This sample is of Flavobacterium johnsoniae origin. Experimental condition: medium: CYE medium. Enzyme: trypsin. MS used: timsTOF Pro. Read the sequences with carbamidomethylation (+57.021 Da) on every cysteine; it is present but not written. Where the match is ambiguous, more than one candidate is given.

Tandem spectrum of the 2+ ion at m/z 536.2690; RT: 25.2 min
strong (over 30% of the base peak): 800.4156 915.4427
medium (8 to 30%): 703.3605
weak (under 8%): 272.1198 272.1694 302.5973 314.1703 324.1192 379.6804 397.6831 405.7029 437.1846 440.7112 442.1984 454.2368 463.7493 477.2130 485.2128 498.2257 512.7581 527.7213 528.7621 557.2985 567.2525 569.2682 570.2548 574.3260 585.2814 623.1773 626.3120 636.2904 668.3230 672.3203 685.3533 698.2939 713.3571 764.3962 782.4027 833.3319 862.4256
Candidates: {"GVN[Deamidated]PENLEAK": "75%"}
Identified fragments: 272.1198 b3 | 314.1703 internal-LEA | 498.2257 b5 | 557.2985 y5-NH3 | 574.3260 y5 | 685.3533 y6-H2O | 703.3605 y6 | 782.4027 y7-H2O | 800.4156 y7 | 915.4427 y8